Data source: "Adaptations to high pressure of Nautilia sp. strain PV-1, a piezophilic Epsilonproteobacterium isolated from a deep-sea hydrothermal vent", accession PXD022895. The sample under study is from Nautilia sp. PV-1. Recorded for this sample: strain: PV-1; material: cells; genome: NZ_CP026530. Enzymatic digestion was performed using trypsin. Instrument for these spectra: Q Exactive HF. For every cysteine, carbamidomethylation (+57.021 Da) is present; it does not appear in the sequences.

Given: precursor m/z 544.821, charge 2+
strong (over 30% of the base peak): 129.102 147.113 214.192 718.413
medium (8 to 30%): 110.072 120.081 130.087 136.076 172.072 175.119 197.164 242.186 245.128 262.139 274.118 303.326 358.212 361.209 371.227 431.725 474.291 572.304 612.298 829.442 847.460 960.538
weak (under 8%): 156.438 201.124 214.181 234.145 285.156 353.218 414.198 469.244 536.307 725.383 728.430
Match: KLEPFLVDK, 99%
Formula: C52H85N11O14
Calculated monoisotopic mass: 1087.6277 Da
Explained intensity: 76%
Backbone bonds with an ion: 7 of 8
What each peak is: 120.081 -> imm F; 129.102 -> y1-H2O; 130.087 -> y1-NH3; 147.113 -> y1; 214.192 -> a2; 242.186 -> b2; 245.128 -> int. PF; 262.139 -> y2; 353.218 -> b3-H2O; 358.212 -> int. PFL; 361.209 -> y3; 371.227 -> b3; 474.291 -> y4; 536.307 -> precursor-NH3^2+; 572.304 -> int. PFLVD; 718.413 -> y6; 728.430 -> b6; 829.442 -> y7-H2O; 847.460 -> y7; 960.538 -> y8